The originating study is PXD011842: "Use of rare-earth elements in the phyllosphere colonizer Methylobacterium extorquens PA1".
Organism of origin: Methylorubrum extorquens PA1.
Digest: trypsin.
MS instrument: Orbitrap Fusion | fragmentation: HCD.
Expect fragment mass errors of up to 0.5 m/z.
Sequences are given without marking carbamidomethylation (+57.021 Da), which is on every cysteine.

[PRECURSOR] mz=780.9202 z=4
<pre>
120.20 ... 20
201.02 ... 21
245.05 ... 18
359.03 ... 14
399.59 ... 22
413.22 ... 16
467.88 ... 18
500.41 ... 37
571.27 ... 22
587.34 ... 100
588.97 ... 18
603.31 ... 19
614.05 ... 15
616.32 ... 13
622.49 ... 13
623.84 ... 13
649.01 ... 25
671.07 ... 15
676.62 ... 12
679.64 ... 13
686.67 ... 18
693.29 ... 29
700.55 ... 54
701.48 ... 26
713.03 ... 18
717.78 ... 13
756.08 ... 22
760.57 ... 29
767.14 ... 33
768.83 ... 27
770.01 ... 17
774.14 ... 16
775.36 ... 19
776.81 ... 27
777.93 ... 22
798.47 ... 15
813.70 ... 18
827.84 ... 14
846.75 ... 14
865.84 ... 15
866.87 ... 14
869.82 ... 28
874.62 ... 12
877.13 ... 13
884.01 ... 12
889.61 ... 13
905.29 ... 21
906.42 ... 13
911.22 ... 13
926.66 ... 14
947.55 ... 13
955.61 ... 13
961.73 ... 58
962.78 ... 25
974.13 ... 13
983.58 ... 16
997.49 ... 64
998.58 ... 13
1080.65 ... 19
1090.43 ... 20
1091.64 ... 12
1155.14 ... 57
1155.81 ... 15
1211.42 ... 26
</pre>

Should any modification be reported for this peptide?
No, none to report.

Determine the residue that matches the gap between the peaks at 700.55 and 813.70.
Taking the difference yields 113.15, in agreement with leucine or isoleucine (L/I), residue mass 113.08.

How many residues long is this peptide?
The peptide is 29 residues long.

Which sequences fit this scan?
1. RLDAVGDAILDVDDRLALAEGELLSPLDR [99%]

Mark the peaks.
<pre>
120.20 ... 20 ?
201.02 ... 21 ?
245.05 ... 18 ?
359.03 ... 14 ?
399.59 ... 22 ?
413.22 ... 16 ?
467.88 ... 18 ?
500.41 ... 37 y4
571.27 ... 22 ?
587.34 ... 100 y5
588.97 ... 18 ?
603.31 ... 19 ?
614.05 ... 15 ?
616.32 ... 13 ?
622.49 ... 13 ?
623.84 ... 13 ?
649.01 ... 25 ?
671.07 ... 15 ?
676.62 ... 12 ?
679.64 ... 13 ?
686.67 ... 18 ?
693.29 ... 29 ?
700.55 ... 54 y6
701.48 ... 26 y6 M+1
713.03 ... 18 ?
717.78 ... 13 ?
756.08 ... 22 ?
760.57 ... 29 ?
767.14 ... 33 ?
768.83 ... 27 ?
770.01 ... 17 ?
774.14 ... 16 ?
775.36 ... 19 y21³⁺
776.81 ... 27 precursor-H2O⁴⁺
777.93 ... 22 ?
798.47 ... 15 b8
813.70 ... 18 y7
827.84 ... 14 ?
846.75 ... 14 ?
865.84 ... 15 ?
866.87 ... 14 ?
869.82 ... 28 b16²⁺
874.62 ... 12 ?
877.13 ... 13 ?
884.01 ... 12 ?
889.61 ... 13 ?
905.29 ... 21 b17²⁺
906.42 ... 13 ?
911.22 ... 13 ?
926.66 ... 14 ?
947.55 ... 13 ?
955.61 ... 13 ?
961.73 ... 58 b18²⁺
962.78 ... 25 ?
974.13 ... 13 ?
983.58 ... 16 ?
997.49 ... 64 b19²⁺
998.58 ... 13 ?
1080.65 ... 19 ?
1090.43 ... 20 b21²⁺
1091.64 ... 12 ?
1155.14 ... 57 ?
1155.81 ... 15 ?
1211.42 ... 26 b23²⁺
</pre>

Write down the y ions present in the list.
y4, y5, y6, y7 and y21.

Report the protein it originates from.
TIGR01620 family protein (BK022_15180, A0A1S1P4L3), residues 169 to 197.